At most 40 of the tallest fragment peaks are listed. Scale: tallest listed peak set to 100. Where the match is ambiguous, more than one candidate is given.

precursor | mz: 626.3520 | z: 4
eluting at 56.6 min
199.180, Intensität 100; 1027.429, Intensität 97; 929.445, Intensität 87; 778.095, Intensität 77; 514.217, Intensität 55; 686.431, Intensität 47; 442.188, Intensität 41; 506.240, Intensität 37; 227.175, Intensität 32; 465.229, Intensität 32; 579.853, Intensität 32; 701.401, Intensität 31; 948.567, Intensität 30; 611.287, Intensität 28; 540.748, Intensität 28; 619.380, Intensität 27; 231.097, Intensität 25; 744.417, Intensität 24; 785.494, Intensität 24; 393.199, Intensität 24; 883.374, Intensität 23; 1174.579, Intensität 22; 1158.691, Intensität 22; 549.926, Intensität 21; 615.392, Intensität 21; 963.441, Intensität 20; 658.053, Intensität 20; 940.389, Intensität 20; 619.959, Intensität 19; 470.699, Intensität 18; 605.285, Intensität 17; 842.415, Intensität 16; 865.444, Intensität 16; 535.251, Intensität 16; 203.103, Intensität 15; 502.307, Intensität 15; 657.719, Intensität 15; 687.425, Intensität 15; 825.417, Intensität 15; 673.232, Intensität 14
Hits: {"AVTEMN(+0.98)GRIVGSKPLYVALAQRK": "80%"}
Measured neutral mass: 2501.379 Da
Annotation: y4 = 502.307, y10 2+ = 579.853, y5 = 615.392, y17 3+ = 619.380, y18 3+ = 657.719, y18 3+ iso1 = 658.053, y6 = 686.431, y12 2+ = 687.425, y19 3+ = 701.401, y20 3+ = 744.417, y21 3+ = 778.095, y7 = 785.494, y8 = 948.567, y10 = 1158.691

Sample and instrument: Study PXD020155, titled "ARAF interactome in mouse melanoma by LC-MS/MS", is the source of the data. Sample species: Mus musculus. NP40 lysis; anti-ARAF immunoprecipitation with protein-A magnetic beads; on-bead trypsin/LysC digestion; C18 StageTip desalting; nanoLC on a 50 cm C18 column; Q Exactive HF-X, data-dependent top-20 HCD, label-free. The sample: strain: NRAS-mutated mouse melanoma cells; material: cultured melanoma cells; medium: HAM F-12 with 10% fetal bovine serum; extract: anti-ARAF immunoprecipitation, on-bead tryptic digest. Peptides were generated by digestion with trypsin. Spectra from Q Exactive HF-X, fragmentation method HCD.